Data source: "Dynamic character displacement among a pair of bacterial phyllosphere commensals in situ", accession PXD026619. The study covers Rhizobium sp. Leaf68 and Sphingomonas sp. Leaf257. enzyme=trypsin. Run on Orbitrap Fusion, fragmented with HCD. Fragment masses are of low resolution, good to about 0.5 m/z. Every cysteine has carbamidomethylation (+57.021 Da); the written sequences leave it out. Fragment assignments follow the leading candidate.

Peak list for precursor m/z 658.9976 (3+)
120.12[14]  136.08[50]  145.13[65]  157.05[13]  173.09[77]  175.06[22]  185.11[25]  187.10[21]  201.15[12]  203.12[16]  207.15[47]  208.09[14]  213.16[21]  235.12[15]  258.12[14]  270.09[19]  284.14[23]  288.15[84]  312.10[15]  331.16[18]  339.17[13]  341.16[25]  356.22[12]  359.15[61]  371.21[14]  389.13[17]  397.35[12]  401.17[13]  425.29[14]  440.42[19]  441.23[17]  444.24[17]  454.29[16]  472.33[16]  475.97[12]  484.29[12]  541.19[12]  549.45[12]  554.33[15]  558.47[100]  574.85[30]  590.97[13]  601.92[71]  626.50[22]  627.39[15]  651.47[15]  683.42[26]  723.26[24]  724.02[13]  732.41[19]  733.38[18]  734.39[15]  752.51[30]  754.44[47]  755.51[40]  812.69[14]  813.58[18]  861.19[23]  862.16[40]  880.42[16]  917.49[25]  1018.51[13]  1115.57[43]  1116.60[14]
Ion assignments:
* 136.08 = imm Y
* 145.13 = a2
* 173.09 = b2
* 175.06 = y1
* 213.16 = y3++
* 270.09 = b3-H2O
* 288.15 = b3
* 312.10 = y2
* 331.16 = a4
* 341.16 = b4-H2O
* 359.15 = b4
* 425.29 = y3
* 444.24 = a5
* 454.29 = b5-H2O
* 472.33 = b5
* 549.45 = y9-H2O++
* 554.33 = y4
* 558.47 = y9++
* 601.92 = y10++
* 651.47 = y11++
* 683.42 = y5
* 752.51 = y13++
* 754.44 = y6
* 917.49 = y7
* 1018.51 = y8
* 1115.57 = y9
* 1116.60 = y9 isotope
Call: TADAITTVSPTYAEEIHR
Reliability: 99%
Mods: none
Formula: C85H135N23O31
Precursor mass error: +0.8 ppm
Backbone bonds with an ion: 15 of 17
Measured neutral mass: 1973.971 Da